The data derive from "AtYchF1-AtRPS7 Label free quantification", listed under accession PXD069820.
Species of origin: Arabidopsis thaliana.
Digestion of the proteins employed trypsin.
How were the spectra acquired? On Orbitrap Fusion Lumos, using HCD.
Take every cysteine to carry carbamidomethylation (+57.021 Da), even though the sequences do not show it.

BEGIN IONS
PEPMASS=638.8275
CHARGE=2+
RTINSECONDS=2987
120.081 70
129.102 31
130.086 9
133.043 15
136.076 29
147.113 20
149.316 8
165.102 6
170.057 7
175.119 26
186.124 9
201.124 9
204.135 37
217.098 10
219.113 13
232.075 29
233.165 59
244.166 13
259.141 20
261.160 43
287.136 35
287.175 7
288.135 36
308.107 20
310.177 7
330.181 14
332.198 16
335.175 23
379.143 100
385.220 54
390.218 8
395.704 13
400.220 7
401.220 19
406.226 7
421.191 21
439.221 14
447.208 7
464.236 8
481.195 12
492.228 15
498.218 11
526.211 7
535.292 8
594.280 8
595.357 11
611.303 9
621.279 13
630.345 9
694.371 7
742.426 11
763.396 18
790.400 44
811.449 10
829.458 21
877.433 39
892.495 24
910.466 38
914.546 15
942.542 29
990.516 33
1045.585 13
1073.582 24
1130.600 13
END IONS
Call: (+43.01)-SGVLSPFHFSR (less likely)
Measured neutral mass: 1275.640 Da
Interpreted peaks: 120.081: Imm-F | 790.400: y6+ | 877.433: y7+ | 287.136: b3+ | 990.516: y8+ | 175.119: y1+ | 259.141: a3+ | 439.221: y7++ | 395.704: y6++ | 400.220: b4+ | 170.057: b2-H2O+